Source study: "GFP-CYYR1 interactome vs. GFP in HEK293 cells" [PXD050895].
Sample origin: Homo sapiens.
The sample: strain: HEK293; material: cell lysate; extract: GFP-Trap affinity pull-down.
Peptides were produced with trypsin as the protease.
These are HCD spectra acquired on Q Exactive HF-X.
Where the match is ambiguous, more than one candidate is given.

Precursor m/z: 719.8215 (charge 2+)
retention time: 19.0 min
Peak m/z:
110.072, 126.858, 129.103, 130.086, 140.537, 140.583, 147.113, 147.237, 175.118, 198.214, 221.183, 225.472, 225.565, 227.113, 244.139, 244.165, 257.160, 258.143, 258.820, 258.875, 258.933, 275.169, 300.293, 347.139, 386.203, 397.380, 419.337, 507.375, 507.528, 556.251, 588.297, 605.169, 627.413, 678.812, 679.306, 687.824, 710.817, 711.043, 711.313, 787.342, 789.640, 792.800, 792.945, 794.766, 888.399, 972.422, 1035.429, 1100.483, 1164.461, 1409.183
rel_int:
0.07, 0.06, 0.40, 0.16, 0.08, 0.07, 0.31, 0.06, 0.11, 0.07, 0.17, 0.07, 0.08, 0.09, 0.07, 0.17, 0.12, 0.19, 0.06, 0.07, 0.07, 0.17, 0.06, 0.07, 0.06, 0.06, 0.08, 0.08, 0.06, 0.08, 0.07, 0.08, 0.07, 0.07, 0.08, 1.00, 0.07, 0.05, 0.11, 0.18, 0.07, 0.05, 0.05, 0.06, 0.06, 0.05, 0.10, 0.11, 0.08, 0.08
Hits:
1. SRWNQDTM(ox)EQK (prob. 0.99)
PTMs: oxidation on M8; Molecular formula: C58H91N19O22S; Calculated mass: 1437.6307 Da; Mass error: -1.5 ppm; Bond coverage: 6 of 10; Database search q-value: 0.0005; Order taken from the database: S1-R2, W3-D6
Interpreted peaks:
  147.113 y1
  275.169 y2
  244.139 b2
  787.342 b6
  888.399 b7
  1035.429 b8
  1164.461 b9
  129.103 y1-H2O
  130.086 y1-NH3
  257.160 y2-H2O
  258.143 y2-NH3
  386.203 y3-H2O
  588.297 y5-CH4SO
  227.113 b2-NH3
  687.824 precursor-CH4SO^2
  710.817 precursor-H2O^2
  711.313 precursor-NH3^2